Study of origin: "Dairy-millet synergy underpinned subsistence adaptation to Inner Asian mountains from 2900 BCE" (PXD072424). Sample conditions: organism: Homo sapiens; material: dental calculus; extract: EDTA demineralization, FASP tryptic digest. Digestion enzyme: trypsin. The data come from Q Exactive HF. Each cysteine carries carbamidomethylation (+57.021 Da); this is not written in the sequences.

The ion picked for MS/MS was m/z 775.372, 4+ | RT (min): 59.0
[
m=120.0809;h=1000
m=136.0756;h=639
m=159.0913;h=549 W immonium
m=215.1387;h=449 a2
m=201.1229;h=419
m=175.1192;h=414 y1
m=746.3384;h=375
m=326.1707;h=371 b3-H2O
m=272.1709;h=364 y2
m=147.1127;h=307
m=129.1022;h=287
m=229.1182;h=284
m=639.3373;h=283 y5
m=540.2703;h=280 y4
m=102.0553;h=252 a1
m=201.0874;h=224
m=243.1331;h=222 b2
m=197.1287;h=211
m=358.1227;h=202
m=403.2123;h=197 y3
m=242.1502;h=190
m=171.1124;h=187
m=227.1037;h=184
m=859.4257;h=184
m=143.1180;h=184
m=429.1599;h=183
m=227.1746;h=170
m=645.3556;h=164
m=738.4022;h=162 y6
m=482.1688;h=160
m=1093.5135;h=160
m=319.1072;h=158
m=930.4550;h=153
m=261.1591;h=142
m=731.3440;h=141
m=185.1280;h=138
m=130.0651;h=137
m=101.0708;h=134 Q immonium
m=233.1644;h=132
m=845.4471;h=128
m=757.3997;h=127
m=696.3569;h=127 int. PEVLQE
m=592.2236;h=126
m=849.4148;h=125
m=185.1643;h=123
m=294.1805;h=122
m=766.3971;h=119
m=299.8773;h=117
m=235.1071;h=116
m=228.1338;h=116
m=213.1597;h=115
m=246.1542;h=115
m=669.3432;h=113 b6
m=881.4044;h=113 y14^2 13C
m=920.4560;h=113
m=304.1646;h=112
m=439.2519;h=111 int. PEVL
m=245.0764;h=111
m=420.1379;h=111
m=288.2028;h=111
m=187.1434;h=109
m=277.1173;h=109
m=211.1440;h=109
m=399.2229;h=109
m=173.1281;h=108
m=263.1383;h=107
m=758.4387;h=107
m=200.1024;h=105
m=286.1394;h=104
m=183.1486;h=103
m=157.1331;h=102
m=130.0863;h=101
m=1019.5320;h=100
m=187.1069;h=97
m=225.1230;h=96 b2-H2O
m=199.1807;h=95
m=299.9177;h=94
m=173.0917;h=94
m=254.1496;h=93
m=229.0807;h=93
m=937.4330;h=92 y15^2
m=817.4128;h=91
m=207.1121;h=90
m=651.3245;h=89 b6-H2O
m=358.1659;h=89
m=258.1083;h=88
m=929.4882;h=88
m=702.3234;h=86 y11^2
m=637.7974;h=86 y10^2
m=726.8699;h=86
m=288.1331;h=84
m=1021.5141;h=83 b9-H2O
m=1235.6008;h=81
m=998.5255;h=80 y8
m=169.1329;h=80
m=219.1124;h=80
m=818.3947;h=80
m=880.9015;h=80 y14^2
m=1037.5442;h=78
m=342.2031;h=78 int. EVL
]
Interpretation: ELTPEVLQEWLDELEEM[+15.9949]M[+15.9949]LVVHMPR 90%
PTMs: oxidation on M17 and oxidation on M18
Formula: C136H216N32O44S3
Intensity explained: 30%
Residues the ladder does not order: E1-L2, T3-V6, L7-W10, D12-L14, E16-M17, M18-L19